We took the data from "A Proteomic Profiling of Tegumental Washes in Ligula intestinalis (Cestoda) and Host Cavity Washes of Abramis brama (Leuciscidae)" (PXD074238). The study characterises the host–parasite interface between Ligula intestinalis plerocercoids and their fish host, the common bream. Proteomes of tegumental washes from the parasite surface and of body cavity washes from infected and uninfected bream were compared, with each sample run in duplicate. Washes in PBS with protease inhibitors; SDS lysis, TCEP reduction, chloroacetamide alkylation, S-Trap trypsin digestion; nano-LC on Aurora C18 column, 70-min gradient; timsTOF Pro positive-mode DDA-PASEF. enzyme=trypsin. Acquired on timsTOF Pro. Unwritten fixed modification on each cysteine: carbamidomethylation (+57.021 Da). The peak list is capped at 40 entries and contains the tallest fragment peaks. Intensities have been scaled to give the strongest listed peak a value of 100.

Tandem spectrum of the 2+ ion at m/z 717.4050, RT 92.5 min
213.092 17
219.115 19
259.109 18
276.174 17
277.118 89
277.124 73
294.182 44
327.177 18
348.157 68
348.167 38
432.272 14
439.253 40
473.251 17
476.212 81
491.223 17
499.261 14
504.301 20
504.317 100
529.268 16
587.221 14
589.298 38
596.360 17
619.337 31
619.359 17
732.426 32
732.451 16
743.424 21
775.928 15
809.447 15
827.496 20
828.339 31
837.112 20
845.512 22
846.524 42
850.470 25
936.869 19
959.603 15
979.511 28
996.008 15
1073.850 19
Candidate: (fo)-TFAQLILDPIFK - 0.90
Modifications: formylation on the N-terminus
Calculated monoisotopic mass: 1432.7966 Da
Matched intensity: 49%
Cleavages seen: 8 of 11
Order not shown by the fragments: T1-F2, P9-I10, F11-K12
Ion assignments:
213.092 17 ?
219.115 19 ?
259.109 18 b2-H2O
276.174 17 ?
277.118 89 b2
277.124 73 ?
294.182 44 y2
327.177 18 ?
348.157 68 b3
348.167 38 ?
432.272 14 ?
439.253 40 internal-ILDP
473.251 17 ?
476.212 81 b4
491.223 17 ?
499.261 14 ?
504.301 20 ?
504.317 100 y4
529.268 16 ?
587.221 14 ?
589.298 38 b5
596.360 17 ?
619.337 31 y5
619.359 17 ?
732.426 32 y6
732.451 16 ?
743.424 21 ?
775.928 15 ?
809.447 15 ?
827.496 20 y7-H2O
828.339 31 ?
837.112 20 ?
845.512 22 y7
846.524 42 ?
850.470 25 ?
936.869 19 ?
959.603 15 ?
979.511 28 ?
996.008 15 ?
1073.850 19 ?